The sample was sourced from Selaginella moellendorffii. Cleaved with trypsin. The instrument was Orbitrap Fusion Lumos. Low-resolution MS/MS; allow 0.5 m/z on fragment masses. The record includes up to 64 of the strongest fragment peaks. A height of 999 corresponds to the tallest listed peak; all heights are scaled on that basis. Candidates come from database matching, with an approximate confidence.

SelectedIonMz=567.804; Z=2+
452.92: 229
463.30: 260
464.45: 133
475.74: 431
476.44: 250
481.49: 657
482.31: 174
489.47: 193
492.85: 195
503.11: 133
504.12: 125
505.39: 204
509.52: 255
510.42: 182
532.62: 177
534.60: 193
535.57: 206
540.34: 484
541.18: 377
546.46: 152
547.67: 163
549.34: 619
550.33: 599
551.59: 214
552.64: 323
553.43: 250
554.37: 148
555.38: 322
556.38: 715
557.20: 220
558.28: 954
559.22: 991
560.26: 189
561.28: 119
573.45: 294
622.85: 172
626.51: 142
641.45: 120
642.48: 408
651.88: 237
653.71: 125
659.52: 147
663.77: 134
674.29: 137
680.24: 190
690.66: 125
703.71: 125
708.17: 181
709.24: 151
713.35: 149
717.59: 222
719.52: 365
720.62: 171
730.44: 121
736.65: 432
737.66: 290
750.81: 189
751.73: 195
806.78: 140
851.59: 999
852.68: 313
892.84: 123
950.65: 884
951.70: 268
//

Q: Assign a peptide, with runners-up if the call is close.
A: ALVDYPGMIR
ID confidence: near certain
Close rivals: none

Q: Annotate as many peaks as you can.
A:
476.44	y_4
573.45	y_5
736.65	y_6
851.59	y_7
950.65	y_8
532.62	y_9++
659.52	b_6
641.45	b_6-H2O
559.22	prec-H2O++
852.68	y_7 isotope
951.70	y_8 isotope

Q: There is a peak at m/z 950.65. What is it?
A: The peak at m/z 950.65 is assigned to y_8, which represents the last 8 residues (VDYPGMIR), charge 1+.

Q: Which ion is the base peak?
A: m/z 851.59 corresponds to y_7, i.e. the last 7 residues (DYPGMIR), charge 1+.

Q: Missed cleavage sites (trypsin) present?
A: The peptide contains none.